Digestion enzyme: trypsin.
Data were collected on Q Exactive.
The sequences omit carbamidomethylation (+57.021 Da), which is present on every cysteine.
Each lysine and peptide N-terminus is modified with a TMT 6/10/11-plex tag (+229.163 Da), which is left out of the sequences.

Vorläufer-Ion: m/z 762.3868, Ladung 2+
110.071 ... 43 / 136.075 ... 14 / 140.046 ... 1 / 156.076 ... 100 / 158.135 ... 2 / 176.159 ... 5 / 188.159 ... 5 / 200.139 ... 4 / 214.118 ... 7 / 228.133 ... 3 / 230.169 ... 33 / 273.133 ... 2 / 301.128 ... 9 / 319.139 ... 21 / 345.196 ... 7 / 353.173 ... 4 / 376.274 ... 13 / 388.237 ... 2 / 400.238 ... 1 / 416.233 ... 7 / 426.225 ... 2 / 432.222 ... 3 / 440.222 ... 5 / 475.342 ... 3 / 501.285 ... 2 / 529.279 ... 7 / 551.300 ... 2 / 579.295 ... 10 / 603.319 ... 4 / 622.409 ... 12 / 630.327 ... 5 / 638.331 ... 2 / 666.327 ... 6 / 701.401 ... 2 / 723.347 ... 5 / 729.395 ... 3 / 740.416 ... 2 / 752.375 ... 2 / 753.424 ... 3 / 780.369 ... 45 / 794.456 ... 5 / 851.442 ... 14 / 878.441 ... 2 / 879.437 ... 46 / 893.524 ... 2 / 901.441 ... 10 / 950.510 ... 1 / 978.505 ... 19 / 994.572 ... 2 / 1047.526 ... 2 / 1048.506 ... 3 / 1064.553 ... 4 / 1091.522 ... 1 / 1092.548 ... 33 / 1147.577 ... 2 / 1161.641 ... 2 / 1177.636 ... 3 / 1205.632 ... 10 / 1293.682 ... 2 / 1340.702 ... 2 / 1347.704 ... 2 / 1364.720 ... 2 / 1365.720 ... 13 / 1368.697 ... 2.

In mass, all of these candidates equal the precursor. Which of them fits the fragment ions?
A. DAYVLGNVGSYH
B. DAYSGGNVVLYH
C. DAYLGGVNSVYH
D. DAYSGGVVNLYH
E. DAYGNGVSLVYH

Result: D, DAYSGGVVNLYH.

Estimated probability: 99%
Fragment assignments: 156.076 y1, 319.139 y2, 432.222 y3, 345.196 b1, 416.233 b2, 579.295 b3, 666.327 b4, 723.347 b5, 780.369 b6, 879.437 b7, 978.505 b8, 1092.548 b9, 1205.632 b10, 1368.697 b11, 301.128 y2-H2O, 388.237 a2, 551.300 a3, 638.331 a4, 752.375 a6, 851.442 a7, 950.510 a8, 1064.553 a9, 1177.636 a10, 1340.702 a11, 200.139 internal-NL-CO, 214.118 internal-VN, 228.133 internal-NL, 110.071 Imm-H, 136.075 Imm-Y, 230.169 cleaved tag